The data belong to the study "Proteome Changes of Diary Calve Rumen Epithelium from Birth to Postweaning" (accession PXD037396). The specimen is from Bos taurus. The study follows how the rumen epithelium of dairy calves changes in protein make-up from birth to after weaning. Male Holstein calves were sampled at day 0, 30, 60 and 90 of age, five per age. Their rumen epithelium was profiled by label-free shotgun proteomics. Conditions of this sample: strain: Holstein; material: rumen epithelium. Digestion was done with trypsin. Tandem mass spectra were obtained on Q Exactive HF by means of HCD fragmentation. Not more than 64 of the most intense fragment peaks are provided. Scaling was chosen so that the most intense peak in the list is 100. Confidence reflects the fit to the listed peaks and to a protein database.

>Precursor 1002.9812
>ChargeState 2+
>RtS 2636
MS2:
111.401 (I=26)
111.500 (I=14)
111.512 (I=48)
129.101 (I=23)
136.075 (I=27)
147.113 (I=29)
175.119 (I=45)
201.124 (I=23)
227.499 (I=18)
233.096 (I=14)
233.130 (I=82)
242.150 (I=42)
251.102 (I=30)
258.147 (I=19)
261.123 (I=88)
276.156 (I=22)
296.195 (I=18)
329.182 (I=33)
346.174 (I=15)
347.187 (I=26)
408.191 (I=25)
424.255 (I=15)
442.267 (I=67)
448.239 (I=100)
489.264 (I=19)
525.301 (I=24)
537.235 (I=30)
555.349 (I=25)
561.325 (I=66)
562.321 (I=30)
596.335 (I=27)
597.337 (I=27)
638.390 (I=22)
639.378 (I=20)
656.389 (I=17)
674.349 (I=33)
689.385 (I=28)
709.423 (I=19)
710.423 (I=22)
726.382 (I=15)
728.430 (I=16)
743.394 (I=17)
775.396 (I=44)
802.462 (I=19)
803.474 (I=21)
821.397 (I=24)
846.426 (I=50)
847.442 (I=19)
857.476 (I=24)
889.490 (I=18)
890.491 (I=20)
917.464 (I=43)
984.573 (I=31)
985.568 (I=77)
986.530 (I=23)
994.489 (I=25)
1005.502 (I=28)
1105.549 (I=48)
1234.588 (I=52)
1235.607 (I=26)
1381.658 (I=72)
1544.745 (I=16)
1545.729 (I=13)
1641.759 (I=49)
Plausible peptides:
1. YSIPYFETSAATGQNVEK (almost certain)
Elemental formula: C90H133N21O31
Calculated monoisotopic mass: 2003.9476 Da
Precursor error: +0.1 ppm
Backbone bonds with an ion: 13 of 17
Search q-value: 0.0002
Neutral mass: 2003.948 Da
Fragment annotation:
y1-H2O	129.101
Imm-Y	136.075
y1	147.113
b2-H2O	233.096
b2	251.102
y2-H2O	258.147
y2	276.156
b3-H2O	346.174
int(PYF)	408.191
y4	489.264
int(PYFE)	537.235
y6	674.349
y7	775.396
y15++	821.397
y8	846.426
y9	917.464
y11	1105.549
y12	1234.588
y13	1381.658
y14	1544.745
y15	1641.759